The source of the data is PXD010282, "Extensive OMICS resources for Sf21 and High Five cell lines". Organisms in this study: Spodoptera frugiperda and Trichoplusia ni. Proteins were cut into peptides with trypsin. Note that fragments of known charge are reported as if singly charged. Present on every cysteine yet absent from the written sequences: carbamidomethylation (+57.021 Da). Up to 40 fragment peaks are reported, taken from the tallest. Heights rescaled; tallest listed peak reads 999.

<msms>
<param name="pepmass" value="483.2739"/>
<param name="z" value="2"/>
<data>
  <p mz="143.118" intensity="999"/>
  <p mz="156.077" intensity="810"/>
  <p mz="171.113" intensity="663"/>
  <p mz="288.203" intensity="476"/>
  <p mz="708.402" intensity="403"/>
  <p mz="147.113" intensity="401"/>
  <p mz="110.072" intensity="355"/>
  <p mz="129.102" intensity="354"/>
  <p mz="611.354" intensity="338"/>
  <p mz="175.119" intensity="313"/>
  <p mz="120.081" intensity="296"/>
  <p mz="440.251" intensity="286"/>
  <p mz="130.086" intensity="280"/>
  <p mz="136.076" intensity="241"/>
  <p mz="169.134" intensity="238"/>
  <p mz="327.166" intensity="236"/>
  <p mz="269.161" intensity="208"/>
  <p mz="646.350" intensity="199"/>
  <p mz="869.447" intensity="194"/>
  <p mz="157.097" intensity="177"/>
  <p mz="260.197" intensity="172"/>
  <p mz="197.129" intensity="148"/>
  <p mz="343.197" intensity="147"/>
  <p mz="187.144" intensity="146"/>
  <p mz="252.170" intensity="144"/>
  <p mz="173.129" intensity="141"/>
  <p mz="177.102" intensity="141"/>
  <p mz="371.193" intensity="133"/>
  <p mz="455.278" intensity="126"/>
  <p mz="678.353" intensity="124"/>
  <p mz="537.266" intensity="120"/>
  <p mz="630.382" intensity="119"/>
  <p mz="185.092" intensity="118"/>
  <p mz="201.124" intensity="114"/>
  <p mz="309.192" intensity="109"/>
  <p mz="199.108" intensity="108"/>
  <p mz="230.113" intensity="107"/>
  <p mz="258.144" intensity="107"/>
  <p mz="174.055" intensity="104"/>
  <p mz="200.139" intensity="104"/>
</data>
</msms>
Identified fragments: 136.08 Imm-Y, 143.12 a2, 171.11 b2, 175.12 y1, 258.14 b3, 288.20 y2, 678.35 b6, 708.40 y5
Proposed sequence: LGSKYELR
Match probability: 0.60
Could also be: VTGVYWLK (prob. 0.05)
Neutral mass: 964.533 Da